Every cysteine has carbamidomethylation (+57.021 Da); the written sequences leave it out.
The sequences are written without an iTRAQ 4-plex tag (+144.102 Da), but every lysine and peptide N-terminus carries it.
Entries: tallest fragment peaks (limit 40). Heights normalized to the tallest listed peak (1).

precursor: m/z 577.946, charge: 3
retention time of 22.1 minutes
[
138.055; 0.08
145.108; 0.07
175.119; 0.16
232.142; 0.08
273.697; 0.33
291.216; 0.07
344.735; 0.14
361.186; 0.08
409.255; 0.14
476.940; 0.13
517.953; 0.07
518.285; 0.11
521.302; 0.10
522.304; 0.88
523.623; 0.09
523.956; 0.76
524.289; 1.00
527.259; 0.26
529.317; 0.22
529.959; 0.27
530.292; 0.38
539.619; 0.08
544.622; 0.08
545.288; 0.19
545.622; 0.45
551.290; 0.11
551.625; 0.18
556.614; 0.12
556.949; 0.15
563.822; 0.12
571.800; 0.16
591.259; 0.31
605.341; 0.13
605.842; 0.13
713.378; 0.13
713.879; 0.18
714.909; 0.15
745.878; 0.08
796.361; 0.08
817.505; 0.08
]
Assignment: SEM[+15.9949]T[+79.9663]PEELQKR
Confidence: 0.99
Modifications: oxidation on M3 and phosphorylation on T4
Molecular formula: C63[13C]6H119N18[15N]2O27PS
Calculated mass: 1730.8154 Da
Bond coverage: 6 of 10
From protein: Small nuclear ribonucleoprotein Sm D2 (SNRPD2, P62316)
Residues: 9-19
Precursor neutral mass: 1730.816 Da
Peak assignments:
145.11: whole tag
175.12: y1
232.14: b1
344.74: y4++
361.19: b2
409.26: y5++
522.30: y7++
545.29: precursor-H3PO4+++
556.61: precursor-CH4SO+++
556.95: precursor-CH4SO+++ isotope
563.82: y8-H3PO4++
591.26: b4-H3PO4
817.51: y5

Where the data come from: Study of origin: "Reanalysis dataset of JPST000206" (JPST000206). Derived from Homo sapiens. Sample details: strain: HCT116; material: cells; extract: IMAC phosphopeptide enrichment; itraq mix: metastatic clone (116, 117) and non-metastatic parent clone (114, 115). The peptides result from digestion with trypsin. The experiment used LTQ Orbitrap Velos as its mass spectrometer.